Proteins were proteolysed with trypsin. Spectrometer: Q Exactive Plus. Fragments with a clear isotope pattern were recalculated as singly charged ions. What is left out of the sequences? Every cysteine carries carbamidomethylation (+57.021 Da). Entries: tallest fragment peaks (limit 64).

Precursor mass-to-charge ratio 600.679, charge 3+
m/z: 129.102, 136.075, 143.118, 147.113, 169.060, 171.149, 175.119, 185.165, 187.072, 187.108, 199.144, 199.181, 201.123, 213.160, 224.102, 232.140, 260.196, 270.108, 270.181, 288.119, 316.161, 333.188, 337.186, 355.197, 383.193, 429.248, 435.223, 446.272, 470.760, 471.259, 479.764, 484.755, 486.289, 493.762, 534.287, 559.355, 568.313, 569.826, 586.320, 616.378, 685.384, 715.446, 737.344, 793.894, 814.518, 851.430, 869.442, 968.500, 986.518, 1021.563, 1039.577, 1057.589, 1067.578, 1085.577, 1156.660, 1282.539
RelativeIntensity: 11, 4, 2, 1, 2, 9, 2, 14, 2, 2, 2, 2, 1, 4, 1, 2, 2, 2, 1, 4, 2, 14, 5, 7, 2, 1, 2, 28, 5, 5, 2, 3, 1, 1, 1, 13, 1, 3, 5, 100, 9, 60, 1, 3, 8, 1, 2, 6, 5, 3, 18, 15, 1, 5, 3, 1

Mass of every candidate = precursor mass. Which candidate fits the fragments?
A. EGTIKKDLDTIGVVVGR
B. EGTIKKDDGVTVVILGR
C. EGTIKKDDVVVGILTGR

Answer: C

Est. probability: 0.99
Fragment assignments:
- y6, 616.378
- y7, 715.446
- y4, 446.272
- a10, 1057.589
- y3, 333.188
- y5, 559.355
- VV-CO internal, 171.149
- y8, 814.518
- b9-H2O, 968.500
- b9, 986.518
- b10, 1085.577
- b3, 288.119
- b9-H2O(2+), 484.755
- b3-H2O, 270.108
- b4-H2O, 383.193
- y2, 232.140
- y3-NH3, 316.161
- VV internal, 199.144
- b8-H2O(2+), 435.223
- b8-H2O, 869.442
- y1, 175.119
- b2, 187.072
- b2-H2O, 169.060
- VGI internal, 270.181
- y4-NH3, 429.248
- b10-H2O(2+), 534.287
- b10-H2O, 1067.578
- b9(2+), 493.762